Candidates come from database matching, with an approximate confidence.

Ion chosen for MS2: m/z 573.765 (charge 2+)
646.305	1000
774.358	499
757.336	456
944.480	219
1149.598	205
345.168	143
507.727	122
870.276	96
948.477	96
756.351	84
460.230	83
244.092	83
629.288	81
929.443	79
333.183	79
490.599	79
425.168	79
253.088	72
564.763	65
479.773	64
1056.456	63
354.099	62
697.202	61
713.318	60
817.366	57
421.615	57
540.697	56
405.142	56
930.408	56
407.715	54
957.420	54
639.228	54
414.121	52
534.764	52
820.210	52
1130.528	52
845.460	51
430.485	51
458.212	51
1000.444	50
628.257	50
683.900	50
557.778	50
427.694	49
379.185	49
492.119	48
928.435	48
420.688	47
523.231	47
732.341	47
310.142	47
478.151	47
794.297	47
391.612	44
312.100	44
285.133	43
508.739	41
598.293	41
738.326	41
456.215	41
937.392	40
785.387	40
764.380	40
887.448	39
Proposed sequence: DSGIQPTDADK - very high
Formula: C46H75N13O21
Matched intensity: 45%
Cleavages seen: 7 of 10
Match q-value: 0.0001
Source protein: LTXXQ motif family protein (SAMN05444388_11379, A0A1M5UB45)
Measured neutral mass: 1145.515 Da
Order not shown by the fragments: D1-S2, T7-D8, A9-D10
Fragment matches: 333.183: y3 | 646.305: y6 | 774.358: y7 | 887.448: y8 | 944.480: y9 | 598.293: b6 | 1000.444: b10 | 629.288: y6-17 | 756.351: y7-18 | 757.336: y7-17 | 564.763: precursor-18^2

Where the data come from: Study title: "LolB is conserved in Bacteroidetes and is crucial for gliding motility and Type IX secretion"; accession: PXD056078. The sample originates from Flavobacterium johnsoniae. Cleavage enzyme: trypsin. Analysis was carried out on timsTOF Pro.